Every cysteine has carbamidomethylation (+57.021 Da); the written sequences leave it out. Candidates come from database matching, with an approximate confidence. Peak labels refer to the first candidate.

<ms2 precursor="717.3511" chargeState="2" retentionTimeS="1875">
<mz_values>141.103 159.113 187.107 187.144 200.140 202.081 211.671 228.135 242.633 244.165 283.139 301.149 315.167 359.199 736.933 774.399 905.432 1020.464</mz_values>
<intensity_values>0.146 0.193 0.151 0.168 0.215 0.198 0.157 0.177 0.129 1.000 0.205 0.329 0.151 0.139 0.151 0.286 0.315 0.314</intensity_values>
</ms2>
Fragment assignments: {"159.113": "a2", "187.107": "b2", "200.140": "NL-CO internal", "202.081": "SN internal", "228.135": "NL internal", "244.165": "y2", "283.139": "b3-H2O", "301.149": "b3", "315.167": "SNL internal", "774.399": "y8", "905.432": "y9", "1020.464": "y10"}
Hits: {"VSNLDMSASGIDPK": "99%"}
PTMs: none; Formula: C59H100N16O23S; Precursor error: +0.6 ppm; Explained intensity: 80%; Backbone bonds with an ion: 6 of 13; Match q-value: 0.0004; Residues whose order the peaks leave open: V1-S2, S7-D12, P13-K14

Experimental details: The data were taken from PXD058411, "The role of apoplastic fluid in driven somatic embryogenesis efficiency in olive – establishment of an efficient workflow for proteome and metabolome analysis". In terms of species, the sample is from Olea europaea subsp. europaea. Conditions of this sample: strain: cultivar Galega vulgar, embryogenic line; material: conditioned culture medium (secretome). Protease: trypsin. Measured on Orbitrap Exploris 240.